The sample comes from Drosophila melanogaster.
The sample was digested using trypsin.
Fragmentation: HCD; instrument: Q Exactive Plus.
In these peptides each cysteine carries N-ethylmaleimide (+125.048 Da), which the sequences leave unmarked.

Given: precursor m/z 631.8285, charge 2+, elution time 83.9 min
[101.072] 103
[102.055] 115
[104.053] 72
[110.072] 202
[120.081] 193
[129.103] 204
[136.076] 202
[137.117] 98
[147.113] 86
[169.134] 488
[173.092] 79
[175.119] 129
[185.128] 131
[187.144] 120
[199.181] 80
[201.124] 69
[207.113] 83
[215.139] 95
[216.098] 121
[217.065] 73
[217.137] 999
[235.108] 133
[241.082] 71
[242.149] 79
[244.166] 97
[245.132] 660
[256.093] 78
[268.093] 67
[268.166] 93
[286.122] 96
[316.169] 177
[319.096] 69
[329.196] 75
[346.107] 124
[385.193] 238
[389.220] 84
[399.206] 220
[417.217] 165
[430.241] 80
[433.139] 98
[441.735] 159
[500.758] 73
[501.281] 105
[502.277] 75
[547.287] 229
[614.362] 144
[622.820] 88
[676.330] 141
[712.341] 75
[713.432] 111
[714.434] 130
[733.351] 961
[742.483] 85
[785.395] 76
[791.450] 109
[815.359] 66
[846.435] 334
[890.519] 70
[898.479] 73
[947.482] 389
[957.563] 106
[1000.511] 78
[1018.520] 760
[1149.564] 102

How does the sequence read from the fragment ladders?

The precursor at m/z 631.8285 with charge 2+ has a neutral mass of 1261.642 Da.

The y ladder begins at 19.018 (water plus a proton) and is read from the C-terminus:
y1 185.128: +166.110 = R(+10.01)
y2 242.149: +57.021 = G
y3 389.220: +147.071 = F
y5 547.287: +158.067 = possibly A + S, or G + T (order not shown)
y6 676.330: +129.043 = E
y7 733.351: +57.021 = G
y8 846.435: +113.084 = L/I
y9 947.482: +101.047 = T
y10 1018.520: +71.038 = A
y11 1149.564: +131.044 = M
How far from the last y ion to MH+? 113.09 = L/I

b series | from N-terminus | start H+ (1.007):
b2 245.132: +244.125 = possibly F + P, or L/I + M (order not shown)
b3 316.169: +71.037 = A
b4 417.217: +101.048 = T

Result: LMATLGE[gap 158.067]FGR[Label:13C(6)15N(4)], incomplete where a mass is shown. Any L could be I.

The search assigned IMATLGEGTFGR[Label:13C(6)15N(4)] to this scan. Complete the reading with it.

158.067: GT, 158.069 by calculation
The peptide's calculated mass is 1261.636 Da.

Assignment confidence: very high, 99%
Assignments: 217.137 is a2; 733.351 is y7; 1018.520 is y10; 245.132 is b2; 947.482 is y9; 846.435 is y8; 547.287 is y5; 399.206 is b4-H2O; 120.081 is imm F; 316.169 is b3; 417.217 is b4; 676.330 is y6; 185.128 is y1; 187.144 is int. TL-CO; 102.055 is imm E; 1149.564 is y11; 215.139 is int. TL; 622.820 is precursor-H2O++; 389.220 is y3; 173.092 is int. AT; 242.149 is y2; 1000.511 is y10-H2O; 500.758 is y10-H2O++; 104.053 is imm M